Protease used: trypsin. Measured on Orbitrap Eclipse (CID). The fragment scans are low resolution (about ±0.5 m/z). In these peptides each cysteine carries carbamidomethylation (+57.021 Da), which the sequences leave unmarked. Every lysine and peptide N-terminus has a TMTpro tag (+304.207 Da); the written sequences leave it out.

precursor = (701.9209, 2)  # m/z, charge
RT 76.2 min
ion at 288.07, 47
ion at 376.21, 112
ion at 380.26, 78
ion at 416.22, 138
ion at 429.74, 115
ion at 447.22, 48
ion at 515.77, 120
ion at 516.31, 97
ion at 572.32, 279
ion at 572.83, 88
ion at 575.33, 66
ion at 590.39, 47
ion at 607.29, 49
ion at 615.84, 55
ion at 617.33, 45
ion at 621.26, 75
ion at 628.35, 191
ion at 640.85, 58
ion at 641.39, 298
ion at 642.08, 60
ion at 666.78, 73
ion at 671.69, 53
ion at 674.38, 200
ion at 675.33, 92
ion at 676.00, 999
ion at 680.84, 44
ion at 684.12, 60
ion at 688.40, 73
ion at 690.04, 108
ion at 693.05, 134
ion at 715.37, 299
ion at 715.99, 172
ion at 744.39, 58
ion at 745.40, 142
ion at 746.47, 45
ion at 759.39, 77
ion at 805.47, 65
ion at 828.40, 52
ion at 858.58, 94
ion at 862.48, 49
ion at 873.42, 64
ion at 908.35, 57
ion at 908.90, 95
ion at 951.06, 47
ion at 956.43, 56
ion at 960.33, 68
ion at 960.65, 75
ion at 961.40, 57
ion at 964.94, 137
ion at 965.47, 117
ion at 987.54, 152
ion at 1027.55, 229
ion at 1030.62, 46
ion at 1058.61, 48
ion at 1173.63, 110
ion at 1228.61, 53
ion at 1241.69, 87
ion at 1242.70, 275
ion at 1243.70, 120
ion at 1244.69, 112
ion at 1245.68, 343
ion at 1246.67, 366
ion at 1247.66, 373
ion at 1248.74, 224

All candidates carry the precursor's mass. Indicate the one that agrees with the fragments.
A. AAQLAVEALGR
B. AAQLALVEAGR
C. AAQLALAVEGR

Result: A, AAQLAVEALGR.

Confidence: almost certain
Matched peaks:
ion	m/z
y4+	416.22
y7+ +AVE	715.37
y8+ +L	828.40
y9+ +Q	956.43
y10+ +A	1027.55
b1+ +A	376.21
b2+ +A	447.22
b3+ +Q	575.33
b4+ +L	688.40
b5+ +A	759.39
b6+ +V	858.58
b7+ +E	987.54
b8+ +A	1058.61
b10+ +LG	1228.61
a8+	1030.62
p-H2O++	693.05